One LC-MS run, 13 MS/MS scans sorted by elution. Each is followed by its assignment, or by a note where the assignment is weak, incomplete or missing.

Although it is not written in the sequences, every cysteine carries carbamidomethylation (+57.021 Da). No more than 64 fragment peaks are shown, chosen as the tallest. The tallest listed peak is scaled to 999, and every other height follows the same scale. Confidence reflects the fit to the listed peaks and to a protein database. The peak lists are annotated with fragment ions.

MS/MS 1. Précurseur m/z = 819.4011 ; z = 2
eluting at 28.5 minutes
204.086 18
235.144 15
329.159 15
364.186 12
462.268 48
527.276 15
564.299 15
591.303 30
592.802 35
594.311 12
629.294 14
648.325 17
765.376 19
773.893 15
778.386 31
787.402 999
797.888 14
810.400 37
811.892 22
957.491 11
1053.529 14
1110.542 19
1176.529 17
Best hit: none found

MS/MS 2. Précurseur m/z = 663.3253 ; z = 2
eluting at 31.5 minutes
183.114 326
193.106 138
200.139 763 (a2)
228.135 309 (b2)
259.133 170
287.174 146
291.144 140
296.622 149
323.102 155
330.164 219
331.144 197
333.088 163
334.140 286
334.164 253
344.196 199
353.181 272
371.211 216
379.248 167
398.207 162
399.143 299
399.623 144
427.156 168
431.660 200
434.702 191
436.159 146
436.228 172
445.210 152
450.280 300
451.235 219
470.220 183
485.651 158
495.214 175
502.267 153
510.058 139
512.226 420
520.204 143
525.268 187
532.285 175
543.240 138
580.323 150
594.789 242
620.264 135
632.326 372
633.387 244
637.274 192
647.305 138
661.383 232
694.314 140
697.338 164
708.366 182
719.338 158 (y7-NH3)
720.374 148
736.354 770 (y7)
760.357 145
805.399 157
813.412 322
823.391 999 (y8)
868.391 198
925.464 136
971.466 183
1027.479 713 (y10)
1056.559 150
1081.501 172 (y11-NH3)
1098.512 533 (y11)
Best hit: NLAGFSSATSQSR, 70%

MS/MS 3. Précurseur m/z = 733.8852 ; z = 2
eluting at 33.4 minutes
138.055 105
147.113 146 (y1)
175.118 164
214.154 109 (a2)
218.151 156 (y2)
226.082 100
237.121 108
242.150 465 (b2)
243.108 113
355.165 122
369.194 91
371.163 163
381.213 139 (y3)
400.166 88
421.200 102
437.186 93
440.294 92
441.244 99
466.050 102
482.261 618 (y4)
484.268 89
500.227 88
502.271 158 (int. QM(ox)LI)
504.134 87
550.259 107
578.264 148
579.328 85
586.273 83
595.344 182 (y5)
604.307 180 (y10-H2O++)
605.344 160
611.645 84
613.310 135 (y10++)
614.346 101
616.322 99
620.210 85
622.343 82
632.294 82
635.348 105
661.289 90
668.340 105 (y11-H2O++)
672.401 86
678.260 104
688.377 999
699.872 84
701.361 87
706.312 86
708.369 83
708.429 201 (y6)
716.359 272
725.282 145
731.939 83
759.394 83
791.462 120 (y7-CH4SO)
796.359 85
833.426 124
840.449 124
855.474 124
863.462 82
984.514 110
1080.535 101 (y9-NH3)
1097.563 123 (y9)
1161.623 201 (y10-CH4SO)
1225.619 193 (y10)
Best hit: IQQNQM(ox)LITYAK, 99%
PTMs: oxidation on M6; Calculated mass: 1465.7599 Da; Bond coverage: 8 of 11

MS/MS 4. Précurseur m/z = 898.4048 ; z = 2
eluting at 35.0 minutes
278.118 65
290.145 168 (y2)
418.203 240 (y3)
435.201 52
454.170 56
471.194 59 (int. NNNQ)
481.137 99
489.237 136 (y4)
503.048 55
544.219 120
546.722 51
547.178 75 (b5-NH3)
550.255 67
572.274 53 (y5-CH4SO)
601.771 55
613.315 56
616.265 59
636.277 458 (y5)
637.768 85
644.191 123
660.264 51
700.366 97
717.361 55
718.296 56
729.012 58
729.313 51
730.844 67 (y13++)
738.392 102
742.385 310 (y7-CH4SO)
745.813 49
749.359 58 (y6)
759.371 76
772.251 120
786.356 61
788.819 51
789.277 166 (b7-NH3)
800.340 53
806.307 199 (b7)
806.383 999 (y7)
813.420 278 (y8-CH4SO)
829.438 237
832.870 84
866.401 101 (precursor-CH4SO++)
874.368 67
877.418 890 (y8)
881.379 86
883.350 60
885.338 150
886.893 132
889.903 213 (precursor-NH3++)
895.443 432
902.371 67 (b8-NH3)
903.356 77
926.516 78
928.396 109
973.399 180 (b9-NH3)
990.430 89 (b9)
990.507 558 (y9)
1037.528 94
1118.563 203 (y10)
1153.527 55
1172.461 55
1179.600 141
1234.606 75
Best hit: GDYNNNQLAGLM(ox)AQDR, 99%
PTMs: oxidation on M12; Calculated mass: 1794.7955 Da; Bond coverage: 10 of 15

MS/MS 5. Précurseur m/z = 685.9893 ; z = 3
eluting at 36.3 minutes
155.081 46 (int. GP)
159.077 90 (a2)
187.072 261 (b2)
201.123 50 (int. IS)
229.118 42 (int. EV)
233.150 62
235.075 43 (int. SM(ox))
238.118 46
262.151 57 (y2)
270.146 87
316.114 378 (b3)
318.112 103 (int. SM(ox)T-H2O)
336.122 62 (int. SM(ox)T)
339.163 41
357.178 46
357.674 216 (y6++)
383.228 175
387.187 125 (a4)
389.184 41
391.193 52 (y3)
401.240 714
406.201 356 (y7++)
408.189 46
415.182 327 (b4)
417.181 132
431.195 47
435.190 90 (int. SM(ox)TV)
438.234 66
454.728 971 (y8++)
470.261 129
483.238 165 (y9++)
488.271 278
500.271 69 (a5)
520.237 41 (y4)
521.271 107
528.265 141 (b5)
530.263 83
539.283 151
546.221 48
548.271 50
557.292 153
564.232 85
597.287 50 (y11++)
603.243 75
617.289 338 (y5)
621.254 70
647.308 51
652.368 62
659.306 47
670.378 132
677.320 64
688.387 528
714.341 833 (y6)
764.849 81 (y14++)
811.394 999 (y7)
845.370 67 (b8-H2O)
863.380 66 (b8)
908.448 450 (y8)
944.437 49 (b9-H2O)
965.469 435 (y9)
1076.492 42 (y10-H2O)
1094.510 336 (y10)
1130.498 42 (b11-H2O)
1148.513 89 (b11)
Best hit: GEEVISM(ox)TVEGPPPPEESR, 99%
PTMs: oxidation on M7; Calculated mass: 2054.9467 Da; Bond coverage: 14 of 18

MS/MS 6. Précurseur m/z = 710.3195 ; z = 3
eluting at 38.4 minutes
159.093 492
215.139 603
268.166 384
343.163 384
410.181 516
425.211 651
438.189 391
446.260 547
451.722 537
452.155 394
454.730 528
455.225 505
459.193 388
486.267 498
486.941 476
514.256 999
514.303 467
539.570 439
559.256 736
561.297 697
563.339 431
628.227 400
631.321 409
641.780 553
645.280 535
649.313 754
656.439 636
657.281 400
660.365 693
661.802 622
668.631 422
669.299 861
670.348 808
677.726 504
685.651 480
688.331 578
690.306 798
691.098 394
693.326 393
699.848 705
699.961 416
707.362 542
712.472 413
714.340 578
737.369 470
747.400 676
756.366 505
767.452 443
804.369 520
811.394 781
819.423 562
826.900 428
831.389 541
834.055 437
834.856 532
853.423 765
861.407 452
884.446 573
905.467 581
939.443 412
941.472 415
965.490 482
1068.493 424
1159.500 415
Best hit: unassigned

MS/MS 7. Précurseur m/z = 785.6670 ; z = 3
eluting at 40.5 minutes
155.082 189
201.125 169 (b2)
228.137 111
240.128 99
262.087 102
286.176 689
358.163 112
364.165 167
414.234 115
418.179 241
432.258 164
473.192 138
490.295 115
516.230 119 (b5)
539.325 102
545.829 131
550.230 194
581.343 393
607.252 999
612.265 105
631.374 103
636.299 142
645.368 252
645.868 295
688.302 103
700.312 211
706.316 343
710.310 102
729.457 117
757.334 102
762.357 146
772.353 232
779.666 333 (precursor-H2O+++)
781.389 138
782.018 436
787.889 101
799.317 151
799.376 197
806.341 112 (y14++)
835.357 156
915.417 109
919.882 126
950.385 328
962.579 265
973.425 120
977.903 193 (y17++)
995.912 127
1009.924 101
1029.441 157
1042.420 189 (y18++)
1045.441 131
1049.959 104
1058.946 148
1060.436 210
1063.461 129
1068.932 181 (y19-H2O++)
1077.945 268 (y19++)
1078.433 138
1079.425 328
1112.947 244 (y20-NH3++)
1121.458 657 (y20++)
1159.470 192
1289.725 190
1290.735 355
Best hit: ISAEDLDADLDKYHSGDM(ox)ETN, 90%
PTMs: oxidation on M18; Calculated mass: 2353.9856 Da; Bond coverage: 6 of 20

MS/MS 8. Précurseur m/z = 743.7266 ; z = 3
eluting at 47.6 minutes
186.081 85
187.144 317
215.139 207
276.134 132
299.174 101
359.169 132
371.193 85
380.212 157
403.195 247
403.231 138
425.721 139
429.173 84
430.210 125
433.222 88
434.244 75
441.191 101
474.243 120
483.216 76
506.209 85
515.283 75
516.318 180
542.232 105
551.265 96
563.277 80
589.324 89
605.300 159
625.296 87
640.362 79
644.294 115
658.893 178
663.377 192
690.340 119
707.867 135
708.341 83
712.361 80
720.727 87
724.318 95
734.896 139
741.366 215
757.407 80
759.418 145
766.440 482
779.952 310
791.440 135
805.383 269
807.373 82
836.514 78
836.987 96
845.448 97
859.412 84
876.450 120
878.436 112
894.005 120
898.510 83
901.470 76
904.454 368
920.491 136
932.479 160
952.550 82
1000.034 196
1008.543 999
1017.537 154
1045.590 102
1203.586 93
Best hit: unknown

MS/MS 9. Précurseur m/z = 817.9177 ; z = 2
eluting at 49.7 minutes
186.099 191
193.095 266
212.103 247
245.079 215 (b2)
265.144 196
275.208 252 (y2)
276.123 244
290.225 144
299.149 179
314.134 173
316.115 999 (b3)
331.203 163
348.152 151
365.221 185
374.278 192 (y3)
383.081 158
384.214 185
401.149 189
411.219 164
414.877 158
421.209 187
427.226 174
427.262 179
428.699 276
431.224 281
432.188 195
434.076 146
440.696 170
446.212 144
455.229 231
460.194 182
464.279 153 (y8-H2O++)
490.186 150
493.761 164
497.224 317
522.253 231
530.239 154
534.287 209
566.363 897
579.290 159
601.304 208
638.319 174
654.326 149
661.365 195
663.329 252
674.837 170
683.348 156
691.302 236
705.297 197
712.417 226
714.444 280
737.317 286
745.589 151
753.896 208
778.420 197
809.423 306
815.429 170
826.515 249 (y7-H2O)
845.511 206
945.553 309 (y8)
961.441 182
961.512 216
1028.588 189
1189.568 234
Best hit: (ac)-SDALNM(ox)TLDEIVKK, 90%
PTMs: acetylation on the N-terminus and oxidation on M6; Calculated mass: 1633.8233 Da; Bond coverage: 5 of 13

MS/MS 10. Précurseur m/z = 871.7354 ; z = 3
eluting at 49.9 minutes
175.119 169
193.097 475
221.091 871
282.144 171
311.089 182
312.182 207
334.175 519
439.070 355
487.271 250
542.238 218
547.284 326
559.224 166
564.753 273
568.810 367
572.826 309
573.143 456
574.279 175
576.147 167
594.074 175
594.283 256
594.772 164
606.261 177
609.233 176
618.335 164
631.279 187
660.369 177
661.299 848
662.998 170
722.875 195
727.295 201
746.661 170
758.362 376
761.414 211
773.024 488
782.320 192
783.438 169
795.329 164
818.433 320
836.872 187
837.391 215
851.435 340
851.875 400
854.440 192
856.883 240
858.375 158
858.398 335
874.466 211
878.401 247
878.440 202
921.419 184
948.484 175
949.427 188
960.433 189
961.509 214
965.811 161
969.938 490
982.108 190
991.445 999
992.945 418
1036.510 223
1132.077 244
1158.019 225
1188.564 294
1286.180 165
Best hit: no peptide assigned

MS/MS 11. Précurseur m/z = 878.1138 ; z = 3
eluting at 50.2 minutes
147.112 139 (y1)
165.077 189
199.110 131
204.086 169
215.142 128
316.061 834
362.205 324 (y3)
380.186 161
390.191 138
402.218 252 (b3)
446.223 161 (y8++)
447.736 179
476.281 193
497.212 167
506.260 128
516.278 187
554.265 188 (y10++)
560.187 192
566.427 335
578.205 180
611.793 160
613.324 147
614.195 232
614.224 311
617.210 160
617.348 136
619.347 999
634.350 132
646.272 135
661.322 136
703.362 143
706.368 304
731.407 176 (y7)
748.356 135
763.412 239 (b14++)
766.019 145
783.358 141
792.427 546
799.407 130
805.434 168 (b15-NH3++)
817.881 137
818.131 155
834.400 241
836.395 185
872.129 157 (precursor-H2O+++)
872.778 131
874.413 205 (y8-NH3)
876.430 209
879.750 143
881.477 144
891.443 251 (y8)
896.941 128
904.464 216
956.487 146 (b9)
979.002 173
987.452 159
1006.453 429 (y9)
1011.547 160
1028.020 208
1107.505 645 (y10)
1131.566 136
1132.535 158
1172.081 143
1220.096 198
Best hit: KLCPGISAEIITELTDCNAALSQK, 90%
PTMs: only the fixed ones; Calculated mass: 2631.3248 Da; Bond coverage: 8 of 23

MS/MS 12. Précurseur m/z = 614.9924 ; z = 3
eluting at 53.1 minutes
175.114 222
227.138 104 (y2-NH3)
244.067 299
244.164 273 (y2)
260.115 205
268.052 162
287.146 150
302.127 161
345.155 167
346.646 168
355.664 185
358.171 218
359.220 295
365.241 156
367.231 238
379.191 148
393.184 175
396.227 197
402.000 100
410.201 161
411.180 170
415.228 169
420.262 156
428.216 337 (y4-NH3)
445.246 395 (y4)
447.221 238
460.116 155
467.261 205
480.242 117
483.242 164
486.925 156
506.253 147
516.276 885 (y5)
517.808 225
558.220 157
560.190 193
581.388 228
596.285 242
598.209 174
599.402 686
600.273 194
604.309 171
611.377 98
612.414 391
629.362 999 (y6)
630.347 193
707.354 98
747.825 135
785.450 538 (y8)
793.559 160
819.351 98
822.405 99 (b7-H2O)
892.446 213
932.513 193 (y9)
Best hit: LLYDTFSAFGVIASNPK, 90%
PTMs: none; Calculated mass: 1841.9564 Da; Bond coverage: 6 of 16

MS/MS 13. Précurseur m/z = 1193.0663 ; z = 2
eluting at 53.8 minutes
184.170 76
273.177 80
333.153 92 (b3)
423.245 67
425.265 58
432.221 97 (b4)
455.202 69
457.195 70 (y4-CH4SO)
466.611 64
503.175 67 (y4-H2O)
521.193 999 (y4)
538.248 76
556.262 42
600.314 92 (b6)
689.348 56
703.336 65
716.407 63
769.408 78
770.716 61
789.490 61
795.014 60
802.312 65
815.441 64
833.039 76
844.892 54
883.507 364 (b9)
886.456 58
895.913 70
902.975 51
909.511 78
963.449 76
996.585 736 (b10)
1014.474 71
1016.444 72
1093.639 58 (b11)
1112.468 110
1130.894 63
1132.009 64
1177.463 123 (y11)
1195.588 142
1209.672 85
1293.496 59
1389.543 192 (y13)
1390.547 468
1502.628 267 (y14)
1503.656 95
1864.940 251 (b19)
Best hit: FGQVPAGLIIPDPATNDSAPM(ox)EE, 90%
PTMs: oxidation on M21; Calculated mass: 2384.1206 Da; Bond coverage: 8 of 22

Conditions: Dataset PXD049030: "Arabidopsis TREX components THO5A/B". organism=Arabidopsis thaliana. Recorded for this sample: material: cultured cells; extract: IgG affinity purification of GS-tagged protein, in-gel tryptic digest. The digest was prepared with trypsin. The experiment used maXis as its mass spectrometer.